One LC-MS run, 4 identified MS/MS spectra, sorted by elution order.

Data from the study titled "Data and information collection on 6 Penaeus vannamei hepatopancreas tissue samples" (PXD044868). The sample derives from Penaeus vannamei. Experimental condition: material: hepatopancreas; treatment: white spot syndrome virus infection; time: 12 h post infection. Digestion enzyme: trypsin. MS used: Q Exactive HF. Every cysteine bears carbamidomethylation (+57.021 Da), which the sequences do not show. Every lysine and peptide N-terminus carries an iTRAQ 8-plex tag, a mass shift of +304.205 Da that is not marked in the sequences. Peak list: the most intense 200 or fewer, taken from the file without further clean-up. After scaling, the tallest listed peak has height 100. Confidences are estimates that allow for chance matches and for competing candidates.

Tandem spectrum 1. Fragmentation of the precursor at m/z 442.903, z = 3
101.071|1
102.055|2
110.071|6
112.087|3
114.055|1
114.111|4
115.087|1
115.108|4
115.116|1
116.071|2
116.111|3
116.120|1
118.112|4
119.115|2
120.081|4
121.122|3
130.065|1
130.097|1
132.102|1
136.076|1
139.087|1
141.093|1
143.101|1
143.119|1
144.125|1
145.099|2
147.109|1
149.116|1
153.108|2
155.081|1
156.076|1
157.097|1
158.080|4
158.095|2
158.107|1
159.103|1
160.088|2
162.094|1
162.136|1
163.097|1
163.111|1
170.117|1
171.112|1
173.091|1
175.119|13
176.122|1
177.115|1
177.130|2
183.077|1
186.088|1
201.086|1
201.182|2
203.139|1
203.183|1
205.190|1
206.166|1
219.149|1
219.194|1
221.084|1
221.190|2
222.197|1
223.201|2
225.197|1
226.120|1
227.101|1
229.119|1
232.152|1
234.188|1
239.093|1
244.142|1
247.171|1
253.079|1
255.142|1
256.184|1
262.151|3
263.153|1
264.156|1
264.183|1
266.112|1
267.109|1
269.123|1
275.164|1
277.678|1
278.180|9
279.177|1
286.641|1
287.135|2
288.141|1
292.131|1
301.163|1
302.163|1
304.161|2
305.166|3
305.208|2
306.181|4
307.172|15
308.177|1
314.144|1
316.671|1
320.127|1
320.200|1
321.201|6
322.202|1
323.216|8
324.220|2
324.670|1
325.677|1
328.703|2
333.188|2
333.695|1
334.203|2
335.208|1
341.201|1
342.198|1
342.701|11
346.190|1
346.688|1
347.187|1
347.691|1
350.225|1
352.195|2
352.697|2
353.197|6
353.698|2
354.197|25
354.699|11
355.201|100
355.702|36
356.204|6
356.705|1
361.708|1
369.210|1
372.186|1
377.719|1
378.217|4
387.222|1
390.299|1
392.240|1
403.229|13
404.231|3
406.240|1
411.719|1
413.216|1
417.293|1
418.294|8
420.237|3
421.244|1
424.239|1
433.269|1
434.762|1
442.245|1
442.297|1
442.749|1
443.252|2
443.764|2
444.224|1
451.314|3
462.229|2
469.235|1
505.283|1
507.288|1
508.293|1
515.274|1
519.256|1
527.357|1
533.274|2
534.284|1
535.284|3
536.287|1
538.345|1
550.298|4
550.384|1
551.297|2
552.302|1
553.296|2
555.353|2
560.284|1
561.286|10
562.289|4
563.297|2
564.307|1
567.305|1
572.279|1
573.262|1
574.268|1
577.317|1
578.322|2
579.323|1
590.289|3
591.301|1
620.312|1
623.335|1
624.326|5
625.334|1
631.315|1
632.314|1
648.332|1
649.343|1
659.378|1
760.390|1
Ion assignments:
175.12	y1 +R
333.19	y3 +GT
462.23	y4 +E
590.29	y5 +Q
352.20	y6²⁺ +I
760.39	y7 +G
420.24	b1 +D
567.31	b2 +F
624.33	b3 +G
158.10	y1-NH3
572.28	y5-H2O
573.26	y5-NH3
286.64	y5-H2O²⁺
287.14	y5-NH3²⁺
372.19	y7-NH3²⁺
392.24	a1
101.07	immonium Q
102.06	immonium E
112.09	immonium R-NH3
114.11	reporter
115.11	reporter
115.12	reporter
116.11	reporter
116.12	reporter
118.11	reporter
119.12	reporter
121.12	reporter
176.12	y1 iso1
352.70	y6²⁺ iso1
421.24	b1 iso1
574.27	y5-NH3 iso1
625.33	b3 iso1
Best hit: DFGIQEGTR - strong, 90%
Mods: only the fixed ones
Calculated monoisotopic mass: 1325.6882 Da
Cleavages seen: 7 of 8
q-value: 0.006

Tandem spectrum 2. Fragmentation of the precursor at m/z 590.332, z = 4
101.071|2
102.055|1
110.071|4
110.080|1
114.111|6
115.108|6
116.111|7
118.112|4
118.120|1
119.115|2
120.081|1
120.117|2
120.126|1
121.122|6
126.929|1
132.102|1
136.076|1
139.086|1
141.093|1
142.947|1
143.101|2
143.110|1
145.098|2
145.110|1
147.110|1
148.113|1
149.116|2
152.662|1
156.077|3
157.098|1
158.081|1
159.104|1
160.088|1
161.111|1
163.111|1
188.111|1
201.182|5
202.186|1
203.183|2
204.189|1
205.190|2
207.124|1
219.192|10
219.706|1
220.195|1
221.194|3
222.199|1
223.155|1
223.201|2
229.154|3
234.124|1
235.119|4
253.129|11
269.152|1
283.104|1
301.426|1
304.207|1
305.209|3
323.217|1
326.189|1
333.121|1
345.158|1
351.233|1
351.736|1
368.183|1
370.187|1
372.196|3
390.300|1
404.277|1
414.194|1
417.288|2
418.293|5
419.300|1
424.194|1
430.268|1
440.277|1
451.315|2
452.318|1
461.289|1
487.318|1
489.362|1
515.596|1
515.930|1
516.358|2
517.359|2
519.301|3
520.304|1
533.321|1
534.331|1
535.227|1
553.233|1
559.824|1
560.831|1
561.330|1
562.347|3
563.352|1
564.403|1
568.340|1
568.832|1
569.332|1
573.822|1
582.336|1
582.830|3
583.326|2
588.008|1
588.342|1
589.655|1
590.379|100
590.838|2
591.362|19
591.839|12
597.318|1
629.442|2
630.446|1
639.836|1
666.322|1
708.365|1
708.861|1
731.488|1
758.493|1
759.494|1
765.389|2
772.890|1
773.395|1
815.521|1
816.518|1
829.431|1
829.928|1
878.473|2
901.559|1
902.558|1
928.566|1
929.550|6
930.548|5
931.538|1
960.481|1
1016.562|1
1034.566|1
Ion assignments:
451.32	y1 +K
564.40	y2 +I
351.23	y3²⁺ +H
588.01	y12³⁺
597.32	b2 +YE
639.84	b8²⁺
708.37	b9²⁺ +H
772.89	b10²⁺ +E
515.60	b10³⁺
829.43	b11²⁺ +L
440.28	a1
102.06	immonium E
110.07	immonium H
136.08	immonium Y
114.11	reporter
115.11	reporter
116.11	reporter
118.11	reporter
118.12	reporter
119.12	reporter
120.12	reporter
121.12	reporter
351.74	y3²⁺ iso1
452.32	y1 iso1
515.93	b10³⁺ iso1
588.34	y12³⁺ iso1
708.86	b9²⁺ iso1
773.40	b10²⁺ iso1
829.93	b11²⁺ iso1
Best hit: YEPREEGLHELHIK - strong, 90%
Mods: only the fixed ones
Calculated monoisotopic mass: 2357.2953 Da
Cleavages seen: 7 of 13
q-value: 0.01

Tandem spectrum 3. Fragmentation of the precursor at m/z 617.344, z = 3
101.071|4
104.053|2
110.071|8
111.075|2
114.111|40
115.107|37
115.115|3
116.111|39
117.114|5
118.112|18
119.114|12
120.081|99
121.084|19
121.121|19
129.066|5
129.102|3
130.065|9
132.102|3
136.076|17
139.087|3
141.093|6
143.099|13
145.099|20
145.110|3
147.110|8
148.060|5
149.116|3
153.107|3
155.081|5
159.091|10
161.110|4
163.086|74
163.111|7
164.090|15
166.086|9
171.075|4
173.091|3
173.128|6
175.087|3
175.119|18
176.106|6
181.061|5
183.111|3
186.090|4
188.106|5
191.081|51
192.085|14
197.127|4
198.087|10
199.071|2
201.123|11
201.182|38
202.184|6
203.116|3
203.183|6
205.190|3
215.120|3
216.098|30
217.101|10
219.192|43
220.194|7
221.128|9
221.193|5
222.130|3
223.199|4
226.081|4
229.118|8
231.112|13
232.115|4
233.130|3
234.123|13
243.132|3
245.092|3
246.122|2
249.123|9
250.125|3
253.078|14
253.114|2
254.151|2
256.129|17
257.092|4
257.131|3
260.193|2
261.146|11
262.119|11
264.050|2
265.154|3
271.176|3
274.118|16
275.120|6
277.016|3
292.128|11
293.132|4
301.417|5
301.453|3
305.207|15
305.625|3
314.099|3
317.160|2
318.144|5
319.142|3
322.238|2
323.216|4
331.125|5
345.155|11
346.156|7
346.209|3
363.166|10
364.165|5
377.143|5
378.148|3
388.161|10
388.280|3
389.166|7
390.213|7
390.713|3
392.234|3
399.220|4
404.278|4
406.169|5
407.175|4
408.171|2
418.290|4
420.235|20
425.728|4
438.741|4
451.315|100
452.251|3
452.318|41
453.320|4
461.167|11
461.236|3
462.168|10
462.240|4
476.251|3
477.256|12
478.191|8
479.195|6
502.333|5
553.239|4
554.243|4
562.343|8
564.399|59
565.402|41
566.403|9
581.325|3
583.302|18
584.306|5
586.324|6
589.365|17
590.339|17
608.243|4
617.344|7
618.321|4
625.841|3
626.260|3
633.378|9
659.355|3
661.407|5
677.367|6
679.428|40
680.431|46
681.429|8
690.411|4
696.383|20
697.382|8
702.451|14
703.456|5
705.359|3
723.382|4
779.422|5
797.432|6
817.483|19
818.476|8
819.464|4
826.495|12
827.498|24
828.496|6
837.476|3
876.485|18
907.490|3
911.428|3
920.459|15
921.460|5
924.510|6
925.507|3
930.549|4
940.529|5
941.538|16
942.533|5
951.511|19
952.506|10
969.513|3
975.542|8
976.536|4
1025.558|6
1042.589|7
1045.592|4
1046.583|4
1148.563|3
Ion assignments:
175.12	y1 +R
502.33	y4 +TLI
589.37	y5 +S
702.45	y6 +I
817.48	y7 +D
930.55	y8 +I
1045.59	y9 +D
420.24	b1 +D
477.26	b2 +G
590.34	b3 +L
677.37	b4 +S
920.46	b6 +QD
1148.56	b8 +ID
271.18	y2-NH3
659.36	b4-H2O
562.34	a3
617.34	prec³⁺
925.51	prec²⁺
101.07	immonium Q
114.11	reporter
115.11	reporter
115.12	reporter
116.11	reporter
117.11	reporter
118.11	reporter
119.11	reporter
121.12	reporter
703.46	y6 iso1
921.46	b6 iso1
Best hit: DGLSQDIDISTLIR - strong, 90%
Mods: only the fixed ones
Calculated monoisotopic mass: 1849.0100 Da
Cleavages seen: 11 of 13
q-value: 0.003

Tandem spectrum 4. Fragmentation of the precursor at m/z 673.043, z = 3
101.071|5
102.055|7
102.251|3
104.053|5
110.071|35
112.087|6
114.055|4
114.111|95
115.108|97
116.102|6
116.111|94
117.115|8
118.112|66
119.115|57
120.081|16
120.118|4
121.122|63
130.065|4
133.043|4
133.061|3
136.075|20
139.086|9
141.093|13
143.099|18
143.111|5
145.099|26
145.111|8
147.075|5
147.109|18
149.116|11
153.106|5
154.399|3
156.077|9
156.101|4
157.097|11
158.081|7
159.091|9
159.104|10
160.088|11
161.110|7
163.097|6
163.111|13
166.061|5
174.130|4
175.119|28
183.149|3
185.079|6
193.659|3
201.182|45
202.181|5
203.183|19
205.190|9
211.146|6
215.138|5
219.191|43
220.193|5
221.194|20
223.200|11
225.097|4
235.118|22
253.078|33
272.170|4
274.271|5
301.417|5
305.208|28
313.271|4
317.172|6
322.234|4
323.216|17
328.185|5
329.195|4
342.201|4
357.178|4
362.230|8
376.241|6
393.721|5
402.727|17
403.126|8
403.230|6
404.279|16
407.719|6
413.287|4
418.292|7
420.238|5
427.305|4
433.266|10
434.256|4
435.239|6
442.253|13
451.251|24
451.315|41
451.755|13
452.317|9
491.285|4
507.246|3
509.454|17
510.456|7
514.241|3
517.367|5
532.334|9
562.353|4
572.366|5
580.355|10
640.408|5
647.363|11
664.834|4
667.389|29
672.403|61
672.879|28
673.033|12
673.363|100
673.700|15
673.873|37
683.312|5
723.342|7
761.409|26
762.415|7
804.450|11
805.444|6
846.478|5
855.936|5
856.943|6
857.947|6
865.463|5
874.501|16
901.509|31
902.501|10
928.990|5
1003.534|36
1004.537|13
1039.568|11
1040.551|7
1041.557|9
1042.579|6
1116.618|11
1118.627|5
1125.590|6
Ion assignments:
451.32	y1 +K
580.36	y2 +E
667.39	y3 +S
804.45	y4 +H
402.73	y4²⁺
901.51	y5 +P
451.25	y5²⁺
362.23	b1 +G
433.27	b2 +A
532.33	b3 +V
647.36	b4 +D
761.41	b6 +GG
874.50	b7 +I
1003.53	b8 +E
1116.62	b9 +I
562.35	y2-H2O
393.72	y4-H2O²⁺
442.25	y5-H2O²⁺
102.06	immonium E
110.07	immonium H
114.11	reporter
115.11	reporter
116.10	reporter
116.11	reporter
117.12	reporter
118.11	reporter
119.12	reporter
120.12	reporter
121.12	reporter
403.23	y4²⁺ iso1
451.76	y5²⁺ iso1
452.32	y1 iso1
762.42	b6 iso1
1004.54	b8 iso1
Best hit: GAVDGGIEIPHSEK - very strong, 99%
Mods: only the fixed ones
Calculated monoisotopic mass: 2016.1101 Da
Cleavages seen: 12 of 13
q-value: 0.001